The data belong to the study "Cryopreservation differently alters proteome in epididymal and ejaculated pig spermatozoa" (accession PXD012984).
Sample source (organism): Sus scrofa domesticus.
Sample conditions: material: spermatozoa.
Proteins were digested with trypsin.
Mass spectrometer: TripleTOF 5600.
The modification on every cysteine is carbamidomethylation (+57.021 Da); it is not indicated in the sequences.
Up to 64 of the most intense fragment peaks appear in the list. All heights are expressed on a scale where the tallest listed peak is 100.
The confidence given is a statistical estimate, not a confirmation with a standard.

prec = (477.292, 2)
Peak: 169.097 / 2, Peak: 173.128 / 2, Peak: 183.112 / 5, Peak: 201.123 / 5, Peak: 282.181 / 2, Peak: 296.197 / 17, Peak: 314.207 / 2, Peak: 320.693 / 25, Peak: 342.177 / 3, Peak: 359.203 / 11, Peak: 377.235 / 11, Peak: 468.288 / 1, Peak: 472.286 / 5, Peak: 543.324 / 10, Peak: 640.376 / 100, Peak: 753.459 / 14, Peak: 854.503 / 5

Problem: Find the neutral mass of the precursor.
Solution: 952.569 Da, i.e. (m/z − 1.00728) × 2.

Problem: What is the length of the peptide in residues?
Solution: The peptide has 9 residues.

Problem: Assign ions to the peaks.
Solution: y6 640.38; y6²⁺ 320.69; b3-H2O 296.20; y7 753.46; y3 359.20; y7²⁺ 377.24; y5 543.32; y4 472.29; y8 854.50; b2 201.12; b2-H2O 183.11; y3-NH3 342.18; int(LPA) 282.18; int(PA) 169.10; b3 314.21; a2 173.13; prec-H2O²⁺ 468.29

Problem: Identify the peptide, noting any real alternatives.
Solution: VTLPAIPSR (confidence 0.99)

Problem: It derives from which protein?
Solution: Zonadhesin (ZAN, Q28983), residues 883 to 891 (shared; other genes: 8).

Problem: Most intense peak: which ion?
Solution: The signal at m/z 640.376 is annotated y6: the last 6 residues (PAIPSR), charge 1+.

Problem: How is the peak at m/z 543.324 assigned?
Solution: Ion y5 is the peak at m/z 543.324: the last 5 residues (AIPSR), charge 1+.

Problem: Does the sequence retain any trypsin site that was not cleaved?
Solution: The peptide contains none.